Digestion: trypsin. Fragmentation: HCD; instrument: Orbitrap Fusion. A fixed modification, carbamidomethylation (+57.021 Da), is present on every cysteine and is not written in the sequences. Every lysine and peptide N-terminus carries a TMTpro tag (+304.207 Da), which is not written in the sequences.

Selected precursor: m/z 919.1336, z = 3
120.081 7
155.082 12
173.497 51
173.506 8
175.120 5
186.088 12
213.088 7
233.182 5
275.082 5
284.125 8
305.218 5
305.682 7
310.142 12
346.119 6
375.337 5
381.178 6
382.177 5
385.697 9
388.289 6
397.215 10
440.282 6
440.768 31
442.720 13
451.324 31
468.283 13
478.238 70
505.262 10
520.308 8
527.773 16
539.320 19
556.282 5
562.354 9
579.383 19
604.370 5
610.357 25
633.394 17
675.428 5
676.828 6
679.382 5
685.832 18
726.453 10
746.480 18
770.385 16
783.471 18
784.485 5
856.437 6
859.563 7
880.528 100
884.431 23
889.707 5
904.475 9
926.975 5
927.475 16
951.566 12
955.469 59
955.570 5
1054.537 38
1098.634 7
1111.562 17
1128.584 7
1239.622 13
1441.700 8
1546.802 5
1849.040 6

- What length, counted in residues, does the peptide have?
  Residues: 20.

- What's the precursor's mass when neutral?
  Applying (m/z − 1.00728) × 3 yields 2754.379 Da.

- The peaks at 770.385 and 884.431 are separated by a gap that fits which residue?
  The interval measures 114.046 and matches asparagine (N), residue mass 114.043.

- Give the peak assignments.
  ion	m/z
y1	451.32
y2	579.38
y3	726.45
y4	783.47
y5	880.53
y5^2+	440.77
y6	951.57
y7	1098.63
b1	468.28
b2	539.32
b3	610.36
b4	770.39
b5	884.43
b6	955.47
b7	1054.54
b8	1111.56
b9	1239.62
b11	1441.70
y2-NH3	562.35
a1	440.28
a5	856.44
a6	927.48
int PG	155.08
int NA	186.09
int CN	275.08
int ACN	346.12
imm F	120.08
whole tag	305.22

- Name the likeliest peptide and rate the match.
  YAACNAVGQMATDFAPGFQK (almost certain)
Probable second peptide in the scan: QSLILSTSQTTAPDAPPDPTVDQVDDTSIVVR, 4+, precursor 918.48. Ions: y1 175.12, b2 520.31, b3 633.39, b4 746.48, b5 859.56, y8 904.48